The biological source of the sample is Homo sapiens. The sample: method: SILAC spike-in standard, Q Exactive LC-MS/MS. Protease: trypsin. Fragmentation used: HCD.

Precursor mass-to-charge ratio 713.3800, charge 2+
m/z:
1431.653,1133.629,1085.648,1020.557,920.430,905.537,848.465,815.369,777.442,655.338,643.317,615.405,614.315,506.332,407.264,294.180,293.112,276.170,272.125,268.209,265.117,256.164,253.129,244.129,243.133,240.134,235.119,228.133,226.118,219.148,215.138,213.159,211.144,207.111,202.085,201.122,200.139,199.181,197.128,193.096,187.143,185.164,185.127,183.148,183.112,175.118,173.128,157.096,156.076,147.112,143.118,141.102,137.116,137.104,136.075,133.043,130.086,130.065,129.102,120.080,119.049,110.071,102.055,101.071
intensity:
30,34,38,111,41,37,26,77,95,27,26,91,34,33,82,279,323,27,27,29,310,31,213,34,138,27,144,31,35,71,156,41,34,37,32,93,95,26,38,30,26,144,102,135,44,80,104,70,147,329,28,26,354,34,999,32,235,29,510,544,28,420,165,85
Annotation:
m/z 147.112: y1 +K
m/z 294.180: y2 +F
m/z 407.264: y3 +L
m/z 506.332: y4 +V
m/z 777.442: y7 +DGV
m/z 905.537: y8 +K
m/z 1020.557: y9 +D
m/z 293.112: b2 +YQ[Deamidated]
m/z 920.430: b8
m/z 129.102: y1-H2O
m/z 130.086: y1-NH3
m/z 276.170: y2-H2O
m/z 265.117: a2
m/z 157.096: int. GV
m/z 185.164: int. VL-CO
m/z 213.159: int. VL
m/z 215.138: int. Q[Deamidated]L-CO
m/z 243.133: int. Q[Deamidated]L
m/z 244.129: int. DK
m/z 256.164: int. GVV
m/z 272.125: int. DGV
m/z 120.080: immonium F
m/z 136.075: immonium Y
Match: YQ[Deamidated]LDKDGVVLFK
ID confidence: 90%
Molecular formula: C67H104N14O20; Mass error: -6.8 ppm; Bond coverage: 8 of 11; Protein match: Protein disulfide-isomerase (P4HB, P07237); Protein positions: 196-207; Organism: Homo sapiens; Order taken from the database: Y1-Q2, D6-V8